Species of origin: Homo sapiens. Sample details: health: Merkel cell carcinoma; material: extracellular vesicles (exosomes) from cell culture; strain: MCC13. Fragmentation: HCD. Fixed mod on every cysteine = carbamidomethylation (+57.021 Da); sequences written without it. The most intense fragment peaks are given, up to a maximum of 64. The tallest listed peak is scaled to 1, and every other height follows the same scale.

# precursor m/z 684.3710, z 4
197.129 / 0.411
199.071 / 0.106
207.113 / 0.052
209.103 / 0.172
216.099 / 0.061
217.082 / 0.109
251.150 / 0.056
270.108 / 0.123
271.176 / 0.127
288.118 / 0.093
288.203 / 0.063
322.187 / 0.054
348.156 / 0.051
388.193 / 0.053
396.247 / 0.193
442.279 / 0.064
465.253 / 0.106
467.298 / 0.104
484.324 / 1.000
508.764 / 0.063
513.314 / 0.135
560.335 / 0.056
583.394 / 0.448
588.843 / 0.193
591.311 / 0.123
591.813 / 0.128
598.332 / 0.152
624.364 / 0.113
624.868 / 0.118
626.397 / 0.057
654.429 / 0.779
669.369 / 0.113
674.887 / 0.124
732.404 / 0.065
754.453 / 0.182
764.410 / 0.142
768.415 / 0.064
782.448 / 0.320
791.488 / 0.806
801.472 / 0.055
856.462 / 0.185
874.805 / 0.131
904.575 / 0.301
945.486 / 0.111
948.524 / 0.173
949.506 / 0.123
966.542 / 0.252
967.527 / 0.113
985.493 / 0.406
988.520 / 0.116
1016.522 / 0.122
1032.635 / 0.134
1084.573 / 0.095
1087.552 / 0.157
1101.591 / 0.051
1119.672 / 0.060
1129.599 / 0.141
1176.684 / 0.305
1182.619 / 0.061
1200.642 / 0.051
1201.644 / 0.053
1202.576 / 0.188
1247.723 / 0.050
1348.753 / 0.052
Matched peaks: VP internal = 197.129; DT-H2O internal = 199.071; HA internal = 209.103; SQ internal = 216.099; DT internal = 217.082; LH internal = 251.150; ADT-H2O internal = 270.108; y2-NH3 = 271.176; ADT internal = 288.118; y2 = 288.203; LHA internal = 322.187; PSY internal = 348.156; SGSR internal = 388.193; y7 2+ = 396.247; y4-NH3 = 467.298; y4 = 484.324; y10 2+ = 560.335; y5 = 583.394; y11 2+ = 588.843; b12-H2O 2+ = 591.813; y12 2+ = 624.364; y12 2+ 13C = 624.868; y6 = 654.429; b7 = 669.369; y13 2+ = 674.887; y14 2+ = 732.404; a8 = 754.453; b8 = 782.448; y7 = 791.488; y8 = 904.575; b10-H2O = 948.524; b10-NH3 = 949.506; b10 = 966.542; y9 = 1032.635; y10 = 1119.672; b11 = 1129.599; y11 = 1176.684; b12-H2O = 1182.619; b12 = 1200.642; b12 13C = 1201.644; y12 = 1247.723; y13 = 1348.753
Top candidate: IASGSRPLPSYAADTAGSQLHAVPVLR
Posterior probability: 99%
Mods: none
Molecular formula: C120H196N36O37
Calculated mass: 2733.4562 Da
Precursor mass error: -0.5 ppm
Bond coverage: 17 of 26
Protein match: Collagen alpha-1(VII) chain (COL7A1, Q02388)
Location: 2809-2835
Species: Homo sapiens
Measured neutral mass: 2733.455 Da